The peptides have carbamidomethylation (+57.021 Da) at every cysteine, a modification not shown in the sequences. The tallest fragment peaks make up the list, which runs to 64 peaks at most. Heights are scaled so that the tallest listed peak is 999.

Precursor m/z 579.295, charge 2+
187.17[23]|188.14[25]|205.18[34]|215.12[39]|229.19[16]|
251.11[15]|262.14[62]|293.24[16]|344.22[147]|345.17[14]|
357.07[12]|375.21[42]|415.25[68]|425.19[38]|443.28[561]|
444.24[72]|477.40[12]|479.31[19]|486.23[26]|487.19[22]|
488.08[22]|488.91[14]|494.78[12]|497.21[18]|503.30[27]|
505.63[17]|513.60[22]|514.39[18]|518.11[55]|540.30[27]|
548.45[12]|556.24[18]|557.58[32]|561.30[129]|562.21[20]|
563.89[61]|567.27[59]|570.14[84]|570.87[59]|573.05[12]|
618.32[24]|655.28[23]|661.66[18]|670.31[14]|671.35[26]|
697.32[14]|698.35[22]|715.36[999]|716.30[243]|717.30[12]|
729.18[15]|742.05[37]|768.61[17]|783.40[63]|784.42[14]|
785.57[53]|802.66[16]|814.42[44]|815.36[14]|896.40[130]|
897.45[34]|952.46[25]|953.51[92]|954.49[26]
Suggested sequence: TLEVPDQLGW 99%
Molecular formula: C53H80N12O17; Theoretical neutral mass: 1156.5764 Da; Backbone bonds with an ion: 8 of 9; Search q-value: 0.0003; Organism: Homo sapiens
Fragment ions: y6 at 715.36 | b4 at 443.28 | y6 13C at 716.30 | b3 at 344.22 | b8 at 896.40 | b9 at 953.51 | precursor-18^2+ at 570.14 | b4 13C at 444.24 | a4 at 415.25 | b7 at 783.40 | y2 at 262.14 | y7 at 814.42 | y3 at 375.21 | b2 at 215.12 | b4-18 at 425.19 | y1 at 205.18 | b8 13C at 897.45 | b5 at 540.30 | y4 at 503.30 | y4-17 at 486.23 | b9 13C at 954.49 | y5 at 618.32 | b6 at 655.28 | y6-17 at 698.35 | b7 13C at 784.42 | y7 13C at 815.36

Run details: Species sampled: Homo sapiens. Recorded for this sample: method: Orbitrap Fusion Lumos, chymotrypsin digest, CID. Protease used: chymotrypsin. Fragmentation technique: CID. Fragment tolerance: 0.5 m/z.